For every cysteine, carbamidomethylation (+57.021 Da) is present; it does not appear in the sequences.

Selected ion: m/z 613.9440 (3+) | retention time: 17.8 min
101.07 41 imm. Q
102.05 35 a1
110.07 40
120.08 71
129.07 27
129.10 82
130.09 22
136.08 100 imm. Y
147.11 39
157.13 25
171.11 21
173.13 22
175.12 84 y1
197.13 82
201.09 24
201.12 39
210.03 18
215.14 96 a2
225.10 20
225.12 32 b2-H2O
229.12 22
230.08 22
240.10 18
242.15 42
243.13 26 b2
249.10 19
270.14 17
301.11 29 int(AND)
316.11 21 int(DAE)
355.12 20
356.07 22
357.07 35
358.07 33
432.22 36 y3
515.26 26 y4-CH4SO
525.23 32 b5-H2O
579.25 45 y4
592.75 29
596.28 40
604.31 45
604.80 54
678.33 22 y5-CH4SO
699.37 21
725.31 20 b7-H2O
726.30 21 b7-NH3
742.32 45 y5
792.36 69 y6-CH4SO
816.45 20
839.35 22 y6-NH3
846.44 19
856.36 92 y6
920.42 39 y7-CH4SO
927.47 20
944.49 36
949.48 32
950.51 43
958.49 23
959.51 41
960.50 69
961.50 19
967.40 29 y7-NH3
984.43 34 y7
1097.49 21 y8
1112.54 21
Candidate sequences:
- EIANDAELQNYM[+15.9949]QER - 99%
Mods: oxidation on M12
Calculated mass: 1838.8105 Da
Intensity explained: 44%
Observed mass: 1838.810 Da

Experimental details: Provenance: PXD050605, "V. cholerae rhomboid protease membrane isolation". This one is from Vibrio cholerae O1 biovar El Tor str. N16961. Sample details: strain: N16961; material: membrane fraction; fraction: gel band 10. Protease: trypsin. Data were collected on Orbitrap Fusion Lumos.